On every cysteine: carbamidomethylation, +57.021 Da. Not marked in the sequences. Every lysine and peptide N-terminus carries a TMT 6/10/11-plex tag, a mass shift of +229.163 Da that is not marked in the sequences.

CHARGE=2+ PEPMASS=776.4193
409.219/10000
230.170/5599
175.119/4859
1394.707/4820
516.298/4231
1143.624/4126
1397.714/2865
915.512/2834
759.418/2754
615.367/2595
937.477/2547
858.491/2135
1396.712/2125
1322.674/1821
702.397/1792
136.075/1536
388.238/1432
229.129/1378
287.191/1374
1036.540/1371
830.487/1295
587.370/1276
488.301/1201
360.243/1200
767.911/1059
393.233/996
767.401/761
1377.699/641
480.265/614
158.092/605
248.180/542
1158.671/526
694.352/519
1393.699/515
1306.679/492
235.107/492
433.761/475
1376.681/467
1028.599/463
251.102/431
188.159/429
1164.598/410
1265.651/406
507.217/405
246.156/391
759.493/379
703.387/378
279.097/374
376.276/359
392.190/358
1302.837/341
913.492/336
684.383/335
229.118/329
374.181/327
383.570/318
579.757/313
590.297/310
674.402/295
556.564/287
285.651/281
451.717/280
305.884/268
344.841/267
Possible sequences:
* GTQVSGVGIDYAR | 99%
Formula: C64[13C]4H111N18[15N]O22 | Theoretical neutral mass: 1550.8256 Da | Bonds covered: 12 of 12 | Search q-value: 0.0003
Fragment matches:
409.219/10000 "y3"
230.170/5599 "whole tag"
175.119/4859 "y1"
1394.707/4820 "unassigned"
516.298/4231 "b3"
1143.624/4126 "b10"
1397.714/2865 "unassigned"
915.512/2834 "b8"
759.418/2754 "b6"
615.367/2595 "b4"
937.477/2547 "y9"
858.491/2135 "b7"
1396.712/2125 "unassigned"
1322.674/1821 "unassigned"
702.397/1792 "b5"
136.075/1536 "imm Y"
388.238/1432 "b2"
229.129/1378 "y2-NH3"
287.191/1374 "b1"
1036.540/1371 "y10"
830.487/1295 "unassigned"
587.370/1276 "a4"
488.301/1201 "a3"
360.243/1200 "a2"
767.911/1059 "parent-NH3^2"
393.233/996 "unassigned"
767.401/761 "unassigned"
1377.699/641 "unassigned"
480.265/614 "unassigned"
158.092/605 "y1-NH3"
248.180/542 "unassigned"
1158.671/526 "unassigned"
694.352/519 "y6"
1393.699/515 "unassigned"
1306.679/492 "b11"
235.107/492 "YA internal"
433.761/475 "unassigned"
1376.681/467 "unassigned"
1028.599/463 "b9"
251.102/431 "DY-CO internal"
188.159/429 "unassigned"
1164.598/410 "y11"
1265.651/406 "y12"
507.217/405 "y4-NH3"
246.156/391 "y2"
759.493/379 "unassigned"
703.387/378 "unassigned"
279.097/374 "DY internal"
376.276/359 "unassigned"
392.190/358 "y3-NH3"
1302.837/341 "unassigned"
913.492/336 "unassigned"
684.383/335 "b5-H2O"
229.118/329 "ID internal"
374.181/327 "unassigned"
383.570/318 "unassigned"
579.757/313 "unassigned"
590.297/310 "unassigned"
674.402/295 "a5"
556.564/287 "unassigned"
285.651/281 "unassigned"
451.717/280 "unassigned"
305.884/268 "unassigned"
344.841/267 "unassigned"

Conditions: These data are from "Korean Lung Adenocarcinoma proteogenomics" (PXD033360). Biological source: Homo sapiens. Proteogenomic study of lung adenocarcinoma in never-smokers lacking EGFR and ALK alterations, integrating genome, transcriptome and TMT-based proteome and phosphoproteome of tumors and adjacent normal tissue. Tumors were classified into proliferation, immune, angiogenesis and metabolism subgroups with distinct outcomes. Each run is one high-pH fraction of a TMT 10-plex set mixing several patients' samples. Sample conditions: material: lung tissue; clinical group: never-smoker lung adenocarcinoma without EGFR or ALK alteration; extract: tryptic peptides, high-pH reversed-phase fraction, global proteome; fraction: 8. The peptides come from proteins digested with trypsin. Setup: Q Exactive, HCD.